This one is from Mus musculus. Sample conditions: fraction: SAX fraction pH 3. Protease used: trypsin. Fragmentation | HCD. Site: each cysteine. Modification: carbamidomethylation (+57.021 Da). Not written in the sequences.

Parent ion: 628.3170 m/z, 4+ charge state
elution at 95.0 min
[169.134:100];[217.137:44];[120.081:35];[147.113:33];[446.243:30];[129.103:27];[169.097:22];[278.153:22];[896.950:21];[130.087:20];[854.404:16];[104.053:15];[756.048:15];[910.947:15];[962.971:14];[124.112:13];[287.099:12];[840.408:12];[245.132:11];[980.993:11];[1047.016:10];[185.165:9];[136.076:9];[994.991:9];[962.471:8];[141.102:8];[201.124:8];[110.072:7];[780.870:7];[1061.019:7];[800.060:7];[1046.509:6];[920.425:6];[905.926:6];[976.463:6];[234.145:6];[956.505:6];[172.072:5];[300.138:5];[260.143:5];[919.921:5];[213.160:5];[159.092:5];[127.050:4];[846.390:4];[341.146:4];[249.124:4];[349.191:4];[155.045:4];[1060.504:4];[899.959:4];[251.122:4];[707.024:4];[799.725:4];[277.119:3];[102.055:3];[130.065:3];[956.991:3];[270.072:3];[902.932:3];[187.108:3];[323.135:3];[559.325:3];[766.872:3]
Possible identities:
1) LMFEELRNACRGGGVGGFLPAMK: 90%
Chemical formula: C109H176N32O30S3
Precursor mass error: -0.1 ppm
Share of listed intensity explained: 42%
Protein: RNA-splicing ligase RtcB homolog (Rtcb, Q99LF4)
Residues: 45-67
Measured neutral mass: 2509.239 Da
Peak labels:
102.055,imm E
104.053,imm M
120.081,imm F
129.103,y1-H2O
130.087,y1-NH3
147.113,y1
172.072,internal GGG
217.137,a2
245.132,b2
260.143,y2-H2O
278.153,y2
300.138,internal PAM
349.191,y3
446.243,y4
559.325,y5
707.024,y20+++
756.048,y21+++
799.725,y22+++
800.060,y22+++ iso1
902.932,b17++
976.463,b18++